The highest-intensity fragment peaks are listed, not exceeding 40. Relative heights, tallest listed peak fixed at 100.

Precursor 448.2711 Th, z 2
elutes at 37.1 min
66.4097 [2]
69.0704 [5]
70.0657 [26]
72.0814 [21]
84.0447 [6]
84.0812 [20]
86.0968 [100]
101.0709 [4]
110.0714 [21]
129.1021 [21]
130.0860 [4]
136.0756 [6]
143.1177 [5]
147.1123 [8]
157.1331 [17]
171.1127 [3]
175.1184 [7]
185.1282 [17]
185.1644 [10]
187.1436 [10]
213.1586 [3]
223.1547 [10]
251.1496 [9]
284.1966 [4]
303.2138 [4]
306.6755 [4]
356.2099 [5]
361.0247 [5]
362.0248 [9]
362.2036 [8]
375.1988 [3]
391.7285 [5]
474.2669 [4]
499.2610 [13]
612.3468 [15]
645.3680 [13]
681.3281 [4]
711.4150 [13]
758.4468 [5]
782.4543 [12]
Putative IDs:
1) IAVLHGGTK 99%
PTMs: none | Elemental formula: C40H70N12O11 | Precursor mass error: -1.2 ppm | Share of listed intensity explained: 75% | Organism: Saccharomyces cerevisiae | Observed mass: 894.528 Da | Stretches of unproven order: G6-T8
Matched peaks: Imm-V = 72.0814, Imm-K-NH3 = 84.0812, Imm-L/I = 86.0968, Imm-H = 110.0714, y1-H2O = 129.1021, y1-NH3 = 130.0860, AV-CO internal = 143.1177, y1 = 147.1123, a2 = 157.1331, AV internal = 171.1127, b2 = 185.1282, VL-CO internal = 185.1644, VL internal = 213.1586, LH-CO internal = 223.1547, LH internal = 251.1496, b3 = 284.1966, y6++ = 306.6755, y7++ = 356.2099, y4 = 362.2036, y8++ = 391.7285, y5 = 499.2610, y6 = 612.3468, y7 = 711.4150, y8 = 782.4543

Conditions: The sample was sourced from Saccharomyces cerevisiae. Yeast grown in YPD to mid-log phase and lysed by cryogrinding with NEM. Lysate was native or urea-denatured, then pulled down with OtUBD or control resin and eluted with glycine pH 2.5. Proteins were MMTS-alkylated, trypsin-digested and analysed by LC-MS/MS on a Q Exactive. Sample conditions: material: whole cell lysate, affinity pulldown eluate; medium: YPD; time: mid-exponential phase. Peptides were generated by digestion with trypsin. Acquisition was done on Q Exactive.